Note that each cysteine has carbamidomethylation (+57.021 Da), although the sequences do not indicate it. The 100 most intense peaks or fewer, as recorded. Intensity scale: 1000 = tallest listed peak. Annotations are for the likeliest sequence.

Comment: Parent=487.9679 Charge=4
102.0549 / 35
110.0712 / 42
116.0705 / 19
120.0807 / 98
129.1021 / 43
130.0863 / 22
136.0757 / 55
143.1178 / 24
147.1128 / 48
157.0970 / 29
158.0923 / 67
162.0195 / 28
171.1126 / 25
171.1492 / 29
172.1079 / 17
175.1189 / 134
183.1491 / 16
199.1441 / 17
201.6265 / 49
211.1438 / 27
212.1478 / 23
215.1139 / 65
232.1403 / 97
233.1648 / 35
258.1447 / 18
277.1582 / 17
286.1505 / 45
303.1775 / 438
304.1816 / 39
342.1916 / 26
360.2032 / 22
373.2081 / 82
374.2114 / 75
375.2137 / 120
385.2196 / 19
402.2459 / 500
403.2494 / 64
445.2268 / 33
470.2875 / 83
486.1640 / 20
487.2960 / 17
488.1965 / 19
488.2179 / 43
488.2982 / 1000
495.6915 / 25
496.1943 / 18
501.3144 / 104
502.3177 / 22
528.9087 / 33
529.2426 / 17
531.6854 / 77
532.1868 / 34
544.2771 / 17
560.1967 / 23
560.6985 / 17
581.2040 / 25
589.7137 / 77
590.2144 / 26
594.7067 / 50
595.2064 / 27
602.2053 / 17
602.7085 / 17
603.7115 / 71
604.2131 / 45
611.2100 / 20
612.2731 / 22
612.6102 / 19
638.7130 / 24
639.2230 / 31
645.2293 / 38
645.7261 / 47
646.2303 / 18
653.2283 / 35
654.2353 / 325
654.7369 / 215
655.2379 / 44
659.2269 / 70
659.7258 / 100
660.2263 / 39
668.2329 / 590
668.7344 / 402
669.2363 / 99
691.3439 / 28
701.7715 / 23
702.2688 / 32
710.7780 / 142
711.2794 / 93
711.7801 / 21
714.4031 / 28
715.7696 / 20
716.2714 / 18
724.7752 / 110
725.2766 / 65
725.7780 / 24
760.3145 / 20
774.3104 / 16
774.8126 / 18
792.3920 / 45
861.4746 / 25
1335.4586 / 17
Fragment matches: 175.1189 (y1) | 232.1403 (y2) | 303.1775 (y3) | 402.2459 (y4) | 201.6265 (y4²⁺) | 501.3144 (y5) | 528.9087 (y14³⁺) | 612.2731 (y16³⁺) | 531.6854 (b8²⁺) | 560.1967 (b9²⁺) | 603.7115 (b10²⁺) | 1335.4586 (b11) | 668.2329 (b11²⁺) | 724.7752 (b12²⁺) | 774.3104 (b13²⁺) | 158.0923 (y1-NH3) | 215.1139 (y2-NH3) | 286.1505 (y3-NH3) | 385.2196 (y4-NH3) | 594.7067 (b10-H2O²⁺) | 659.2269 (b11-H2O²⁺) | 659.7258 (b11-NH3²⁺) | 715.7696 (b12-H2O²⁺) | 143.1178 (int(VA-CO)) | 171.1126 (int(VA)) | 171.1492 (int(VV-CO)) | 199.1441 (int(VV)) | 102.0549 (imm E) | 110.0712 (imm H) | 120.0807 (imm F) | 136.0757 (imm Y) | 304.1816 (y3 M+1) | 403.2494 (y4 M+1) | 502.3177 (y5 M+1) | 529.2426 (y14³⁺ M+1) | 532.1868 (b8²⁺ M+1) | 560.6985 (b9²⁺ M+1) | 595.2064 (b10-H2O²⁺ M+1) | 604.2131 (b10²⁺ M+1) | 612.6102 (y16³⁺ M+1) | 660.2263 (b11-NH3²⁺ M+1) | 668.7344 (b11²⁺ M+1) | 669.2363 (b11²⁺ M+2) | 716.2714 (b12-H2O²⁺ M+1) | 725.2766 (b12²⁺ M+1) | 725.7780 (b12²⁺ M+2) | 774.8126 (b13²⁺ M+1)
Proposed peptide: NSYPHFYDGSEIVVAGR plus a calcium ion in place of two protons (+37.947 Da), site not determined [good, 90%]
From protein: Inter-alpha-trypsin inhibitor heavy chain H3 (Itih3, Q61704) | Organism: Mus musculus

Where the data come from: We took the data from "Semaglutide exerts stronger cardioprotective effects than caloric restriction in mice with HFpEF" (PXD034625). Organism(s): Mus musculus. Proteins from plasma digested with trypsin, peptides fractionated offline (Dionex Ultimate 3000), separated by Easy-nLC 1200 and measured on Orbitrap Exploris 480 or Q Exactive HF; DDA library runs, DIA for samples. Sample details: material: blood plasma. Protein digestion was performed with trypsin. The spectra were recorded with HCD fragmentation.